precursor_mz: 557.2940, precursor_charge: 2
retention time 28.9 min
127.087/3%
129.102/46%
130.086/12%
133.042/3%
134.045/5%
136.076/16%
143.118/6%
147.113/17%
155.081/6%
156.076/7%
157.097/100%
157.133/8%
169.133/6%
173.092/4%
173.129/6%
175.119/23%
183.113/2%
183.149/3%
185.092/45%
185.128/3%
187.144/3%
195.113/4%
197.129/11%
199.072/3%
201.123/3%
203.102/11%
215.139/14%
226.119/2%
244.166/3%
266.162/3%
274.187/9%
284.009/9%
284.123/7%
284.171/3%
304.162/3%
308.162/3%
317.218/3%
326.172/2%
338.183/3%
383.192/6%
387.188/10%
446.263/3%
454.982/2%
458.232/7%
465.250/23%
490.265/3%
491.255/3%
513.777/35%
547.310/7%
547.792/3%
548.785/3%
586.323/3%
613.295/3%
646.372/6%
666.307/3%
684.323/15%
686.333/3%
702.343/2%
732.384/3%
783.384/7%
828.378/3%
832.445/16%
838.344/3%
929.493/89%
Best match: SPPGQ[Deamidated]VTEAVK
Certainty: confident, 98%
Mods: deamidation on Q5
Molecular formula: C48H80N12O18
Theoretical neutral mass: 1112.5714 Da
Taxon: Homo sapiens
Assignments:
127.087/3% internal-PG-28
129.102/46% y1-18
130.086/12% y1-17
133.042/3% n/a
134.045/5% n/a
136.076/16% n/a
143.118/6% n/a
147.113/17% y1
155.081/6% internal-PG
156.076/7% n/a
157.097/100% a2
157.133/8% n/a
169.133/6% n/a
173.092/4% n/a
173.129/6% internal-VT-28
175.119/23% n/a
183.113/2% internal-VT-18
183.149/3% n/a
185.092/45% b2
185.128/3% n/a
187.144/3% n/a
195.113/4% internal-PP
197.129/11% n/a
199.072/3% n/a
201.123/3% internal-VT
203.102/11% n/a
215.139/14% n/a
226.119/2% n/a
244.166/3% n/a
266.162/3% n/a
274.187/9% n/a
284.009/9% n/a
284.123/7% internal-PGQ[Deamidated]
284.171/3% n/a
304.162/3% n/a
308.162/3% n/a
317.218/3% y3
326.172/2% n/a
338.183/3% n/a
383.192/6% internal-PGQ[Deamidated]V
387.188/10% internal-GQ[Deamidated]VT
446.263/3% y4
454.982/2% n/a
458.232/7% n/a
465.250/23% y9^2
490.265/3% n/a
491.255/3% n/a
513.777/35% y10^2
547.310/7% y5
547.792/3% n/a
548.785/3% p-17^2
586.323/3% n/a
613.295/3% n/a
646.372/6% y6
666.307/3% n/a
684.323/15% n/a
686.333/3% n/a
702.343/2% n/a
732.384/3% n/a
783.384/7% n/a
828.378/3% n/a
832.445/16% y8
838.344/3% n/a
929.493/89% y9

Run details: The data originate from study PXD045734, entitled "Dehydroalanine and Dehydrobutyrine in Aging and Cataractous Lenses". The sample originates from Homo sapiens. The protease here was trypsin. Which instrument and fragmentation? Q Exactive and HCD.